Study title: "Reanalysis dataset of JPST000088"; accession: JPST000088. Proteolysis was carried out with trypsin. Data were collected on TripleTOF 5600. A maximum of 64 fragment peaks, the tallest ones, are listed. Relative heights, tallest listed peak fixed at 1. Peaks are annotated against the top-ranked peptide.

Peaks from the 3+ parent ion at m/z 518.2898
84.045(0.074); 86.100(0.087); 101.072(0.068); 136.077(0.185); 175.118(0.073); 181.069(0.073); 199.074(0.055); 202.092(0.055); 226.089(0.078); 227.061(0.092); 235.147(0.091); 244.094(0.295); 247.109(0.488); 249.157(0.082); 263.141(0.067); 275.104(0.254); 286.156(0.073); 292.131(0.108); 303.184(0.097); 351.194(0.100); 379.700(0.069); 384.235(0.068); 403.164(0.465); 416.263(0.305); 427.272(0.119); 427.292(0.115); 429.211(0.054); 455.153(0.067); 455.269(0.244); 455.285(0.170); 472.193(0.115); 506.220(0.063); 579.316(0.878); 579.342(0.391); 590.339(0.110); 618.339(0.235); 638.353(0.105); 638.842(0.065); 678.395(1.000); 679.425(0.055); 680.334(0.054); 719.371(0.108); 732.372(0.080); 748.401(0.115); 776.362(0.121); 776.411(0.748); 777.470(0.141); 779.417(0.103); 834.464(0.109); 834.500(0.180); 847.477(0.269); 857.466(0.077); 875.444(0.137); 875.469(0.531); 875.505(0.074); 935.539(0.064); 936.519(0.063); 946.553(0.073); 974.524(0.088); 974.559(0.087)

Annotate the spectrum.
175.12: y1 +R, 416.26: y3 +LQ, 579.32: y4 +Y, 678.40: y5 +V, 777.47: y6 +V, 935.54: y8 +TG, 384.24: b3 +RLN, 455.27: b4 +A, 618.34: b5 +Y, 719.37: b6 +T, 776.41: b7 +G, 875.47: b8 +V, 974.56: b9 +V, 286.16: y2-NH3, 351.19: b6-H2O²⁺, 379.70: b7-H2O²⁺, 857.47: b8-H2O, 590.34: a5, 847.48: a8, 946.55: a9, 235.15: internal VY-CO, 263.14: internal VY, 84.05: imm Q-NH3, 101.07: imm Q, 136.08: imm Y

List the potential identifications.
{"RLNAYTGVVYLQR": "very high, 99%"}

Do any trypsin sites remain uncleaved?
Number missed: 1, directly after R1.

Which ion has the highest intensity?
That's y5 at m/z 678.395, in other words the last 5 residues (VYLQR), charge 1+.

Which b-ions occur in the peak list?
b3, b4, b5, b6, b7, b8 and b9.